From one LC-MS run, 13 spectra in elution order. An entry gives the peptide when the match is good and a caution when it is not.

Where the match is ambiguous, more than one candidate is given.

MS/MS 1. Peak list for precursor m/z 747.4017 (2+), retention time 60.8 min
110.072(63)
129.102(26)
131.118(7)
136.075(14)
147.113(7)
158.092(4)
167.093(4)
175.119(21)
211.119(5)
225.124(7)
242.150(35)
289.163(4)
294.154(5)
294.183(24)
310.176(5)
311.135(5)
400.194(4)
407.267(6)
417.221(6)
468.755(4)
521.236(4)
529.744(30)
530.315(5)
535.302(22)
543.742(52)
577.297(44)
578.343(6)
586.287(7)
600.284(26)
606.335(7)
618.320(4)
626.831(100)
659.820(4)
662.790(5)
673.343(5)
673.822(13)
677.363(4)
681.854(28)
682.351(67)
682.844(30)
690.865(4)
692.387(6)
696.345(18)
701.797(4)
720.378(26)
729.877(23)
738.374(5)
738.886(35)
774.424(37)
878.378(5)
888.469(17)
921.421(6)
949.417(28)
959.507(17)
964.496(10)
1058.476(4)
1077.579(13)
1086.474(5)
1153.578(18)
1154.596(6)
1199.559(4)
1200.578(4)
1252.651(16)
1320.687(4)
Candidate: IQVH[Carbamidomethyl]ANPFLQNR (strong)
Matched intensity: 58%
Ion assignments:
- 110.072: imm(H)
- 158.092: y1-17
- 175.119: y1
- 225.124: b2-17
- 242.150: b2
- 289.163: y2
- 294.154: VH[Carbamidomethyl] internal
- 400.194: y3-17
- 417.221: y3
- 535.302: b4
- 577.297: y9(2+)
- 578.343: a5
- 606.335: b5
- 618.320: y10-17(2+)
- 626.831: y10(2+)
- 677.363: y5
- 682.351: y11-17(2+)
- 690.865: y11(2+)
- 692.387: a6
- 720.378: b6
- 738.886: precursor-17(2+)
- 774.424: y6
- 888.469: y7
- 959.507: y8
- 964.496: b8
- 1077.579: b9
- 1153.578: y9
- 1252.651: y10

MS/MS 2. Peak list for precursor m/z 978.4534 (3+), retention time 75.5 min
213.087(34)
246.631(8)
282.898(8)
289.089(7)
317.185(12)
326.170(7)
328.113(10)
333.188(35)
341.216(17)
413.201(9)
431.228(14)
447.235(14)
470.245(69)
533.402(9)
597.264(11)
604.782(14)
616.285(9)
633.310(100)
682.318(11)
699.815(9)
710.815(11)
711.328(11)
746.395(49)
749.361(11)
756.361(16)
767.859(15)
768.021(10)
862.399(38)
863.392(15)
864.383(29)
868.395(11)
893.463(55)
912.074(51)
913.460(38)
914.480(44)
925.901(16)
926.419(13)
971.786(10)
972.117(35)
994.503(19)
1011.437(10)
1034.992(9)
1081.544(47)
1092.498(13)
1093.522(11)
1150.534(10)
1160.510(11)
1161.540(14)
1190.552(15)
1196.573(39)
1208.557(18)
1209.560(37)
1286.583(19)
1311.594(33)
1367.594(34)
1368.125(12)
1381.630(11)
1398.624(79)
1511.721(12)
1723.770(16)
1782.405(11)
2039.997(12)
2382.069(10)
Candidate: VVYSYHDTKDPDISDDSTFLYHSAR via the M+2 peak (very strong)
Matched intensity: 69%
Ion assignments:
- 213.087: DP internal
- 326.170: PDI internal
- 328.113: DPD internal
- 333.188: y3
- 413.201: PDIS internal
- 431.228: b4-18
- 447.235: y7(2+)
- 470.245: y4
- 604.782: b10(2+)
- 616.285: y5-17
- 633.310: y5
- 699.815: y12(2+)
- 710.815: b12(2+)
- 746.395: y6
- 749.361: b6
- 756.361: y13(2+)
- 862.399: y15(2+)
- 864.383: b7
- 868.395: b15(2+)
- 893.463: y7
- 925.901: b16(2+)
- 971.786: precursor-18(3+)
- 972.117: precursor-17(3+)
- 994.503: y8
- 1011.437: b18-17(2+)
- 1081.544: y9
- 1093.522: b9
- 1160.510: y20(2+)
- 1190.552: b10-18
- 1196.573: y10
- 1208.557: b10
- 1209.560: b10+i
- 1311.594: y11
- 1398.624: y12
- 1511.721: y13
- 1723.770: y15

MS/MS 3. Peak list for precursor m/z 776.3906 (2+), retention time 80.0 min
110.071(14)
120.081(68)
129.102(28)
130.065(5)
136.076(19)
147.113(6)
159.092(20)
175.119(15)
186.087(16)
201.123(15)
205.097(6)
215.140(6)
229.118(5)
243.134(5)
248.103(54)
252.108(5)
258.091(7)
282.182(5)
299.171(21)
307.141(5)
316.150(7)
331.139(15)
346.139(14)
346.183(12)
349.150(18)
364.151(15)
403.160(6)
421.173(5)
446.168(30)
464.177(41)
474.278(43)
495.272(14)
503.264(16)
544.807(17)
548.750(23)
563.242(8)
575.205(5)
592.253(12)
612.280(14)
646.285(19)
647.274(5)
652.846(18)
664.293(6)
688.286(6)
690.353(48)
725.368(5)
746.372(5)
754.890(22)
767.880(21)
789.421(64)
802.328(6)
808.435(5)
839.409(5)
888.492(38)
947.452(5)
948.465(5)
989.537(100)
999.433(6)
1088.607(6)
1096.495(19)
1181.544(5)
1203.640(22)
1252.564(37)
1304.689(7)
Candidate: [Carbamyl]-GFTDVTVVTDKGNR (strong)
Matched intensity: 65%
Ion assignments:
- 120.081: imm(F)
- 175.119: y1
- 201.123: VT internal
- 248.103: b2
- 316.150: TDV internal
- 331.139: b3-18
- 346.139: FTD-18 internal
- 346.183: y3
- 349.150: b3
- 364.151: FTD internal
- 446.168: b4-18
- 464.177: b4
- 474.278: y4
- 495.272: y9(2+)
- 544.807: y10(2+)
- 563.242: b5
- 646.285: b6-18
- 652.846: y12(2+)
- 664.293: b6
- 690.353: y6
- 767.880: precursor-17(2+)
- 789.421: y7
- 888.492: y8
- 989.537: y9
- 1088.607: y10
- 1203.640: y11
- 1304.689: y12

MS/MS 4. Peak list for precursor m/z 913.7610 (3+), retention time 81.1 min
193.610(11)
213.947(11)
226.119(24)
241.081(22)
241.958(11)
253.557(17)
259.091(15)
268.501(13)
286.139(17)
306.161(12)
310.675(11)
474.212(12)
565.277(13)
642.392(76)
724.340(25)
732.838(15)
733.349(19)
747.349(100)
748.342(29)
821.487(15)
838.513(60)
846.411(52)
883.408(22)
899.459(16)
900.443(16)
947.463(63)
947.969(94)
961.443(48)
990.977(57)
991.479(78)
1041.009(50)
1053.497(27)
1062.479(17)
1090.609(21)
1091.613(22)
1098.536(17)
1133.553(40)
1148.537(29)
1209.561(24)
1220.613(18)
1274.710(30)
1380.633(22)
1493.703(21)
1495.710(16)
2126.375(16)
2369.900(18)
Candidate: GVEEEDVSPGFVLC[Carbamidomethyl]SPHNLC[Carbamidomethyl]HTVR via the M+1 peak (strong)
Matched intensity: 39%
Ion assignments:
- 286.139: b3
- 747.349: y12(2+)
- 899.459: y7
- 947.463: y16(2+)
- 947.969: y16(2+)+i
- 990.977: y17(2+)
- 991.479: y17(2+)+i
- 1133.553: y9
- 1220.613: y10
- 1380.633: y11
- 1493.703: y12

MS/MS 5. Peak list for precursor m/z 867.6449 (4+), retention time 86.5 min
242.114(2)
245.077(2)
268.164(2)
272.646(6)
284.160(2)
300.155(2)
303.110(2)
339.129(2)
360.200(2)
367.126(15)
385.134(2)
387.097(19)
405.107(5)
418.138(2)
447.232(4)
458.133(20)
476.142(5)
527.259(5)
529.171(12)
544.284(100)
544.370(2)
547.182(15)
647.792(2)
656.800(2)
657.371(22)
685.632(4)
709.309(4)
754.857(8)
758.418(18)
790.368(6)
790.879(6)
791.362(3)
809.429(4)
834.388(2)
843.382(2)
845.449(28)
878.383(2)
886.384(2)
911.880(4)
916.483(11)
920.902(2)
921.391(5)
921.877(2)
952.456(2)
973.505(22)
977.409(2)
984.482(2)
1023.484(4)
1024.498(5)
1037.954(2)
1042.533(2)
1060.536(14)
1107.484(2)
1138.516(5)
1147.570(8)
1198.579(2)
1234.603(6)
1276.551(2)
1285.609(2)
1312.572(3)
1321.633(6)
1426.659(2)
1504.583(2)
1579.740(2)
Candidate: EDC[Carbamidomethyl]AAPLGMTDHSIADSSITASSSSGASTLPSQGR via the M+3 peak (very strong)
Matched intensity: 74%
Ion assignments:
- 245.077: b2
- 268.164: PLG internal
- 272.646: y5(2+)
- 300.155: IAD internal
- 303.110: C[Carbamidomethyl]AA internal
- 360.200: y3
- 387.097: b3-18
- 405.107: b3
- 418.138: DC[Carbamidomethyl]AA internal
- 447.232: y4
- 458.133: b4-18
- 476.142: b4
- 527.259: y5-17
- 529.171: b5-18
- 544.284: y5
- 547.182: b5
- 657.371: y6
- 758.418: y7
- 845.449: y8
- 916.483: y9
- 973.505: y10
- 1042.533: y11-18
- 1060.536: y11
- 1147.570: y12
- 1234.603: y13
- 1321.633: y14

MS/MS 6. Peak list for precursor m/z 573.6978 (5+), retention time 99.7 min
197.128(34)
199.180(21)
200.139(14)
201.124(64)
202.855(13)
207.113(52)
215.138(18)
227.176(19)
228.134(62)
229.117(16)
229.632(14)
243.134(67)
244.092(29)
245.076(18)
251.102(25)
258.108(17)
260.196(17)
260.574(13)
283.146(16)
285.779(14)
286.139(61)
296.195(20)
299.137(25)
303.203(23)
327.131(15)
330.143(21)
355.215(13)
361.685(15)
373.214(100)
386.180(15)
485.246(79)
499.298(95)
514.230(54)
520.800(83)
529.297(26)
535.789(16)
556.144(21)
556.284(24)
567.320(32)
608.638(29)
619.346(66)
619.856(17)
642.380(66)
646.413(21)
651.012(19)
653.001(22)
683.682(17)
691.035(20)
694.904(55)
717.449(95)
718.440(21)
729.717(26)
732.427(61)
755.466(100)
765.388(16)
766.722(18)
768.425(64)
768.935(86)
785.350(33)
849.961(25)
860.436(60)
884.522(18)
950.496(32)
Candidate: DRNVATTQDYYFALAHTVKDHLVGK via the M+2 peak (strong)
Matched intensity: 14%
Ion assignments:
- 303.203: y3
- 386.180: b3
- 485.246: b4
- 556.284: b5
- 567.320: y10(2+)
- 694.904: y13(2+)
- 768.425: y14(2+)
- 849.961: y15(2+)

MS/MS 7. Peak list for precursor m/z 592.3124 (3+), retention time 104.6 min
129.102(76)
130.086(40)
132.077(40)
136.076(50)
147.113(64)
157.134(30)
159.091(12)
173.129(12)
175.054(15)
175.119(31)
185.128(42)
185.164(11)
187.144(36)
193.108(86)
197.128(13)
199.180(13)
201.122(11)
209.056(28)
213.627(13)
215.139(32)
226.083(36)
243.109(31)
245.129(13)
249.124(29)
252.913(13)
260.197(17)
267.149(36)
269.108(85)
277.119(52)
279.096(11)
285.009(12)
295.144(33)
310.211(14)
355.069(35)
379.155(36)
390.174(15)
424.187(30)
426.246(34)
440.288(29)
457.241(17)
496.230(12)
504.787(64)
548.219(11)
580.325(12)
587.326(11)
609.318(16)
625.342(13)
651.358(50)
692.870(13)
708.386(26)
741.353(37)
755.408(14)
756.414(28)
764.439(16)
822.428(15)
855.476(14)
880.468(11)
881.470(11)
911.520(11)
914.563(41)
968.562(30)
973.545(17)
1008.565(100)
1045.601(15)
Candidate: NQFFEVPFIANYRK via the M+2 peak (very strong)
Matched intensity: 33%
Ion assignments:
- 129.102: y1-18
- 130.086: y1-17
- 136.076: imm(Y)
- 147.113: y1
- 226.083: b2-17
- 243.109: b2
- 390.174: b3
- 424.187: FFE internal
- 504.787: y8(2+)
- 580.325: y4
- 651.358: y5
- 764.439: y6
- 911.520: y7
- 1008.565: y8

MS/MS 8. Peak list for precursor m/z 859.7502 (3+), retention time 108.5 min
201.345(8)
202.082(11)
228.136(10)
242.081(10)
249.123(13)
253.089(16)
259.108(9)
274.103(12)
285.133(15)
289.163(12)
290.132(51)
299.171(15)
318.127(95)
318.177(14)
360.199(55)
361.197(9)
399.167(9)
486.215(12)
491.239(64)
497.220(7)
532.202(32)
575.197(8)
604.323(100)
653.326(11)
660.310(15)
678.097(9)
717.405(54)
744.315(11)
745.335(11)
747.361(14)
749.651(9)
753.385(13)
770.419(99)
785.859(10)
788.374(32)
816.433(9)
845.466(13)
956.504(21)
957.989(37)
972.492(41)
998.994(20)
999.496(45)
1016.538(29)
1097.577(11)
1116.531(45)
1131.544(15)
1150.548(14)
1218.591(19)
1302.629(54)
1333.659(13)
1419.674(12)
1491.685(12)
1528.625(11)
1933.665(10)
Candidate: FHDFLQALNASNSDGNQILMANR via the M+1 peak (strong)
Matched intensity: 41%
Ion assignments:
- 285.133: b2
- 289.163: y2
- 299.171: ALN internal
- 360.199: y3
- 491.239: y4
- 604.323: y5
- 660.310: b5
- 717.405: y6
- 788.374: b6
- 845.466: y7
- 972.492: b8
- 999.496: y9-17
- 1016.538: y9
- 1131.544: y10
- 1218.591: y11
- 1419.674: y13

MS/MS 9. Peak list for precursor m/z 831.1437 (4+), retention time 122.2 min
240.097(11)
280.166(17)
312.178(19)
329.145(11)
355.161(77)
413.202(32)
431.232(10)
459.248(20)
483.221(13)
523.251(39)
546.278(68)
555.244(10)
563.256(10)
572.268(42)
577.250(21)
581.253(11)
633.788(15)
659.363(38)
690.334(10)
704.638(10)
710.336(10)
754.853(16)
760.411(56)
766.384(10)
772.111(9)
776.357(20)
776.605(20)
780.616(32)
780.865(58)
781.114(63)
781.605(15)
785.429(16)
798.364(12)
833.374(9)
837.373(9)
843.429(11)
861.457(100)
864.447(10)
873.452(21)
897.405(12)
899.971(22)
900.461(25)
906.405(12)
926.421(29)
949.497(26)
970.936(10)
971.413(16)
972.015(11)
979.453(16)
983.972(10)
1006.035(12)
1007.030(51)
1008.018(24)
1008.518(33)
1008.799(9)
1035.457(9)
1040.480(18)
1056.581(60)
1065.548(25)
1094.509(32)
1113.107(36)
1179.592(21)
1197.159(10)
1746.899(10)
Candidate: SLPSLDSSQDWHLLESSEENGFTTLSFHR via the M+2 peak (strong)
Matched intensity: 41%
Ion assignments:
- 280.166: b3-18
- 312.178: y2
- 413.202: PSLD internal
- 431.232: y7(2+)
- 459.248: y3
- 546.278: y4
- 659.363: y5
- 710.336: y12-18(2+)
- 760.411: y6
- 780.616: y27(4+)
- 780.865: y27(4+)+i
- 781.114: y27(4+)+2i
- 861.457: y7
- 983.972: y17(2+)
- 1008.518: y8
- 1040.480: y27(3+)
- 1065.548: y9
- 1179.592: y10

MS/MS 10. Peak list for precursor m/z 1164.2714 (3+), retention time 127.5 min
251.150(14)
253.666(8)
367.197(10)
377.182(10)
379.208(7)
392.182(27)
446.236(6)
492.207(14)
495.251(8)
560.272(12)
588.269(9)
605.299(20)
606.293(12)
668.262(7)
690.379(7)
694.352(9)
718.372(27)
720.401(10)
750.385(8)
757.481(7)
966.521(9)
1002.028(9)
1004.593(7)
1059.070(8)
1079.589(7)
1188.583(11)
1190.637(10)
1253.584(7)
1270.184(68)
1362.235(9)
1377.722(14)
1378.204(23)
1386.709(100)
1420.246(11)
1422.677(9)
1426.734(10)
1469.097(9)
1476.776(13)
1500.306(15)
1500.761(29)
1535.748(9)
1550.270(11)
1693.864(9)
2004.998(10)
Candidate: LDYVNIPTVVFSHPTIGTIGLTEEQAAQQYGK via the M+1 peak (strong)
Matched intensity: 54%
Ion assignments:
- 367.197: y3
- 377.182: YVN internal
- 392.182: b3
- 492.207: DYVN internal
- 495.251: y4
- 588.269: b5-17
- 605.299: b5
- 606.293: y5-17
- 690.379: a6
- 694.352: y6
- 718.372: b6
- 1188.583: y22(2+)
- 1377.722: y26-18(2+)
- 1378.204: y26-17(2+)
- 1386.709: y26(2+)
- 1422.677: y13
- 1500.306: y28(2+)
- 1535.748: y14
- 1693.864: y16
- 2004.998: y19

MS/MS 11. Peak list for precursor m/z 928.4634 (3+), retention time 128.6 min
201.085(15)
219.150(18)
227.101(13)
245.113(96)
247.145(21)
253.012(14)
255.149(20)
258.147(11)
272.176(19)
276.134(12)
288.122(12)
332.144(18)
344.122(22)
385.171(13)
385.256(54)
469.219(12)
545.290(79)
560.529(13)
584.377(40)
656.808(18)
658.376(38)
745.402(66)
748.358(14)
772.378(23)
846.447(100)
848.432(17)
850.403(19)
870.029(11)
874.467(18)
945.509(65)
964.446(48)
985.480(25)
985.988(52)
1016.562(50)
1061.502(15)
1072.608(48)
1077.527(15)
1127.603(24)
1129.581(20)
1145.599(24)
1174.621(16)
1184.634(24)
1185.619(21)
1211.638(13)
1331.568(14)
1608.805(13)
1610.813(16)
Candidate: VFKEDEIIAEMTETEAVTSLC[Carbamidomethyl]PLR via the M+2 peak (strong)
Matched intensity: 45%
Ion assignments:
- 219.150: a2
- 247.145: b2
- 258.147: KE internal
- 332.144: TET internal
- 385.256: y3
- 545.290: y4
- 658.376: y5
- 745.402: y6
- 748.358: b6
- 846.447: y7
- 945.509: y8
- 1016.562: y9
- 1127.603: y10-18
- 1145.599: y10
- 1174.621: b10

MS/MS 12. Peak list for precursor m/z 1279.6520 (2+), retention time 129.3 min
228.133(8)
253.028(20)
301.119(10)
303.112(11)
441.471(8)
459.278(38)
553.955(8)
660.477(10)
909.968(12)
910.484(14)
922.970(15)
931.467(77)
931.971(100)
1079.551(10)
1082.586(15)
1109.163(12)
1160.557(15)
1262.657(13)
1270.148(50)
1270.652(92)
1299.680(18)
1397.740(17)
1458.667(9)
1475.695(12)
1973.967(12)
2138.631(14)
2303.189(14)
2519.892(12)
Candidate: EKPLC[Carbamidomethyl]ILIDSLDQLTDEDGARR via the M+1 peak (weak)
Ion assignments:
- 459.278: y4
- 1082.586: b9
- 1160.557: y10
- 1270.148: precursor-18(2+)
- 1270.652: precursor-17(2+)
- 1397.740: b12
- 1458.667: y13-17
- 1475.695: y13

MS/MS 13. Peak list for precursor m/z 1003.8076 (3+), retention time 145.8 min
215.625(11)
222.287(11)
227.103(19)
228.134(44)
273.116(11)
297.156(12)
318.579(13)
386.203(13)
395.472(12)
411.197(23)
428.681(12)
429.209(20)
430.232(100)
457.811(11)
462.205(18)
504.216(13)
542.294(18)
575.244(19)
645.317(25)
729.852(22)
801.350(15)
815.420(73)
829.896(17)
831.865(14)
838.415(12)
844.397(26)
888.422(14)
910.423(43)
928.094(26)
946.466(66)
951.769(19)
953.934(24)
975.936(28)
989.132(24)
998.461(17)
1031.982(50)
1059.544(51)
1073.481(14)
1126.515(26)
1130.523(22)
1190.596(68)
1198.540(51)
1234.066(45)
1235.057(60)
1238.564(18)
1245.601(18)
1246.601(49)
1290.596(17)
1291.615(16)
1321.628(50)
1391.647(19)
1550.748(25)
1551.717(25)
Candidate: not identified

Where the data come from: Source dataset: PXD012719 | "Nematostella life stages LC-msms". Source organism: Nematostella vectensis. The protease here was trypsin. Acquired on Q Exactive with HCD.